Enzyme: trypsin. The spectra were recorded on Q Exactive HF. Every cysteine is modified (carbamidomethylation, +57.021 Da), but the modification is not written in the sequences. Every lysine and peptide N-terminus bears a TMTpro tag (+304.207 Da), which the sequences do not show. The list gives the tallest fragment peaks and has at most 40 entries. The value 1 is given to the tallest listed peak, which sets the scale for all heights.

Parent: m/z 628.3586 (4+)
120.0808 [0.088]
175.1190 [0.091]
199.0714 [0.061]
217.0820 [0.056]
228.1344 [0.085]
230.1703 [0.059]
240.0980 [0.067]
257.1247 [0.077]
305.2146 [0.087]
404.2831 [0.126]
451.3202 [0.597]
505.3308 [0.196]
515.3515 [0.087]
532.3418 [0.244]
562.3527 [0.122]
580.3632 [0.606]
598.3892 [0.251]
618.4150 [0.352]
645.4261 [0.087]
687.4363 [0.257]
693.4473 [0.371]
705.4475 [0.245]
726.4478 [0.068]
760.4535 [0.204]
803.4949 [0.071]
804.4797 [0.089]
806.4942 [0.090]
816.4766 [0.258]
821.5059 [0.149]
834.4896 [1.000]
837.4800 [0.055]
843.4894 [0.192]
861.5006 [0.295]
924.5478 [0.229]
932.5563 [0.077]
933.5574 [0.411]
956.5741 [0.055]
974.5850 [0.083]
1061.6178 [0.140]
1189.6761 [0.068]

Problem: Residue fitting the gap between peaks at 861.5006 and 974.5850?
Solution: Difference 113.0844, in line with leucine or isoleucine (L/I) (residue mass 113.0841).

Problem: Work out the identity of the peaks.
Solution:
- y1, 451.3202
- y2, 598.3892
- y3, 726.4478
- y5, 924.5478
- b1, 404.2831
- b2, 532.3418
- b3, 645.4261
- b4, 760.4535
- b5, 861.5006
- b6, 974.5850
- b5-H2O, 843.4894
- b6-H2O, 956.5741
- p(3+), 837.4800
- imm. F, 120.0808
- intact tag, 305.2146

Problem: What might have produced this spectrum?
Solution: VQLDTIQGELNAPTQFK, probability 99%
Probably co-isolated: SLLSEVQQLEK (3+), giving b2 505.3308, y2 580.3632, b3 618.4150, y3 693.4473, b4 705.4475, y4 821.5059, b5 834.4896, b6 933.5574, b7 1061.6178, b8 1189.6761